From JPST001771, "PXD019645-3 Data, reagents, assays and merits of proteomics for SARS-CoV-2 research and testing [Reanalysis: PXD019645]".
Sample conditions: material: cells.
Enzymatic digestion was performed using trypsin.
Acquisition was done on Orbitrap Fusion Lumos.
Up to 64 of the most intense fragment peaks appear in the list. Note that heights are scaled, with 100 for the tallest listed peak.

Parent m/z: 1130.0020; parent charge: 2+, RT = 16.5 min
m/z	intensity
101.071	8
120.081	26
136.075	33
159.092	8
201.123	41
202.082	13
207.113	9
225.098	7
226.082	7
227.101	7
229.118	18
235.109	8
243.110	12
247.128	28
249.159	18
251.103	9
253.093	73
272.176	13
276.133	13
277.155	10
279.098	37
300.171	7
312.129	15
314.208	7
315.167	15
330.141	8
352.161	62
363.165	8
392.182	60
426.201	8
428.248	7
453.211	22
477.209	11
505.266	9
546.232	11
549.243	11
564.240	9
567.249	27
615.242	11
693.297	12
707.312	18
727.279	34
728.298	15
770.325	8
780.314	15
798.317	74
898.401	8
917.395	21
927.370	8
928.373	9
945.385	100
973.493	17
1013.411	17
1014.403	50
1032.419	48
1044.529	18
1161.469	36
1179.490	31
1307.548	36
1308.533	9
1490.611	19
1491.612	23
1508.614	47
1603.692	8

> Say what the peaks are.
247.128 is y2 +LD; 253.093 is b2 +DH; 352.161 is b3 +V; 453.211 is b4 +T; 567.249 is b5 +N; 727.279 is b6 +C(cam); 798.317 is b7 +A; 945.385 is b8 +F; 1032.419 is b9 +S; 1179.490 is b10 +F; 1307.548 is b11 +Q; 1508.614 is b13 +NS; 229.118 is y2-H2O; 549.243 is b5-H2O; 780.314 is b7-H2O; 927.370 is b8-H2O; 928.373 is b8-NH3; 1014.403 is b9-H2O; 1161.469 is b10-H2O; 1490.611 is b13-H2O; 1491.612 is b13-NH3; 1603.692 is b14-H2O; 225.098 is a2; 770.325 is a7; 917.395 is a8; 201.123 is int VT; 202.082 is int NS; 207.113 is int FS-CO; 235.109 is int FS; 243.110 is int QN; 249.159 is int LY-CO; 251.103 is int YD-CO; 276.133 is int FQ; 277.155 is int LY; 279.098 is int YD; 312.129 is int QNS-H2O; 314.208 is int SLL; 315.167 is int VTN; 330.141 is int QNS; 363.165 is int SFQ; 392.182 is int LYD; 428.248 is int NSLL; 477.209 is int SFQN; 505.266 is int LLYD; 101.071 is Q immonium; 120.081 is F immonium; 136.075 is Y immonium

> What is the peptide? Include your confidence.
DHVTNC(cam)AFSFQNSLLYDLD [0.99]

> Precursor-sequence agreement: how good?
Compared with the calculated m/z (1130.0048), the error amounts to -2.5 ppm.

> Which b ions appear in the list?
b2, b3, b4, b5, b6, b7, b8, b9, b10, b11 and b13.